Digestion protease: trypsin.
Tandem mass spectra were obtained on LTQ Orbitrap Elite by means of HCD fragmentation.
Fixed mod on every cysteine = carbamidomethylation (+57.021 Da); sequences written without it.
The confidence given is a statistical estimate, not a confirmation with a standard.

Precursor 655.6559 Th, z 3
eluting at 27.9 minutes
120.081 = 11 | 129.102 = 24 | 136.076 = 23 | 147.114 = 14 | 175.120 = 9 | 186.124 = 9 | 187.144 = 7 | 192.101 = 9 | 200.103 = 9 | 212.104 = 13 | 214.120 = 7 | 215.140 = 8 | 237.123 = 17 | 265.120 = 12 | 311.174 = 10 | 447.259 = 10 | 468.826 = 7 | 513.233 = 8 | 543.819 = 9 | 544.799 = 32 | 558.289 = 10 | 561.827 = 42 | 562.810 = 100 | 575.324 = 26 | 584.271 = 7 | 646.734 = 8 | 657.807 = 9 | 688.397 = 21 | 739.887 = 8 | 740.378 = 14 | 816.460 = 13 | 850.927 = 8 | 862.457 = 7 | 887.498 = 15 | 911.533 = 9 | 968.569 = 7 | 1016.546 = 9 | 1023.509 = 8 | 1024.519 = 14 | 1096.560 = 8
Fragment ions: 147.114 [y1+], 447.259 [y4+], 688.397 [y6+], 816.460 [y7+], 887.498 [y8+], 1016.546 [y9+], 850.927 [y16++], 265.120 [b2+], 129.102 [y1-H2O+], 558.289 [y5-NH3+], 237.123 [a2+], 311.174 [internal PNV], 513.233 [internal PNVSD], 584.271 [internal PNVSDA], 136.076 [imm. Y]
Shortlist:
#1 YTPNVSDATEAQIQQATK | 90%
Modified residues: none | Precursor error: -1.4 ppm | Matched intensity: 34% | Observed mass: 1963.946 Da